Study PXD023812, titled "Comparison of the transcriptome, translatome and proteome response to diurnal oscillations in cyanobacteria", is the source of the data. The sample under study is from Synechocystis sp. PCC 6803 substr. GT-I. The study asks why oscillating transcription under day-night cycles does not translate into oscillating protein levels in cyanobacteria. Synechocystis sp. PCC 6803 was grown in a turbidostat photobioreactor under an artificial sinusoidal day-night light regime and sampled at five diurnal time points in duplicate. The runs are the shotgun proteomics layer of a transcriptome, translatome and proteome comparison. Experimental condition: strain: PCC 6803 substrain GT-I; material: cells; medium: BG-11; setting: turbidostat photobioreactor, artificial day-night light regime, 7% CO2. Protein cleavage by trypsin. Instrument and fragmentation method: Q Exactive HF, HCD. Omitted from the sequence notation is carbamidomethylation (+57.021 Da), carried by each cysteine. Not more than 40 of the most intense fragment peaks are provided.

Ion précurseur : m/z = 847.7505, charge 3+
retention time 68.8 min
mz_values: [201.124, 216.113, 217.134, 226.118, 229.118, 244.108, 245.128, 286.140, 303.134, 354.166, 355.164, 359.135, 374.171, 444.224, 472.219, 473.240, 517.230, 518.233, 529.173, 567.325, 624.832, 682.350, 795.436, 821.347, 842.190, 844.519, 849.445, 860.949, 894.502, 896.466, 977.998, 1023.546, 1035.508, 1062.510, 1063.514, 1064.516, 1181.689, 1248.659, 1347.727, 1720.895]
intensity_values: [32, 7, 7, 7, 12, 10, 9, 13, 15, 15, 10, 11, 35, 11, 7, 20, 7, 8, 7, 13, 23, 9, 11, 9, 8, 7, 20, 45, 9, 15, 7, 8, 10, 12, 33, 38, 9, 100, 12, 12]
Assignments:
  567.33 y(4)
  682.35 y(5)
  795.44 y(6)
  894.50 y(7)
  1023.55 y(8)
  1248.66 y(10)
  624.83 y(10)^2
  1347.73 y(11)
  1720.90 y(14)
  860.95 y(14)^2
  896.47 y(15)^2
  978.00 y(16)^2
  1035.51 y(17)^2
  229.12 b(2)
  286.14 b(3)
  472.22 b(4)
  821.35 b(7)
  201.12 a(2)
  444.22 a(4)
  216.11 GW-CO internal
  217.13 PF-CO internal
  226.12 PQ internal
  244.11 GW internal
  245.13 PF internal
  359.14 GWD internal
  374.17 PFE internal
  473.24 PFEV internal
Suggested sequence: N(deam)LGWDYAPFEVPQEVLDYTRK - 0.98
Error: +2.9 ppm; Intensity explained: 71%; Bond coverage: 13 of 20; Source protein: Transketolase (tktA, P73282); Position in protein: 283-303; Protein's organism: Synechocystis sp.